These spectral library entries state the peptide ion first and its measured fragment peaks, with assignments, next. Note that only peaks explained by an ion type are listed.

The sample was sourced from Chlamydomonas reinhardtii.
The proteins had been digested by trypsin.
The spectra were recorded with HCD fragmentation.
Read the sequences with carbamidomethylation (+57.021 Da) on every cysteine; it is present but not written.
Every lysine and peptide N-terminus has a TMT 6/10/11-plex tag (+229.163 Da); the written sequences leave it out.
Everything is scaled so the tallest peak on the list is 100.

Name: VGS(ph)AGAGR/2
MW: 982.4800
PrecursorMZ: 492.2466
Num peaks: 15
112.0866 7 Imm-R-NH3
158.0918 11 y1-NH3+
175.1180 18 y1+
215.1129 7 y2-NH3+
230.1691 60 intact tag
232.1388 4 y2+
301.2427 6 a1+
329.2370 5 b1+
386.2597 4 b2+
431.2341 7 y5+
443.2563 100 parent-H3PO4++
455.2796 7 b3-H3PO4+
557.2748 8 y7-H3PO4+
583.3361 9 b5-H3PO4+
654.3745 8 b6-H3PO4+
Estimated confidence: good

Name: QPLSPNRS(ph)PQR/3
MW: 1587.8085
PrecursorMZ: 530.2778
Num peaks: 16
112.0867 12 Imm-R-NH3
158.0920 11 y1-NH3+
175.1183 68 y1+
230.1692 36 intact tag
330.2326 21 a1+
358.2274 100 b1+
400.2288 41 y3+
469.2504 9 y4-H3PO4+
497.6159 81 parent-H3PO4+++
511.7994 8 b7++
546.3090 16 b8-H3PO4++
567.3101 27 y10-H3PO4++
568.3625 17 b3+
637.3832 8 b4-H2O+
655.3949 28 b4+
658.8626 7 b10-H3PO4++
Estimated confidence: firm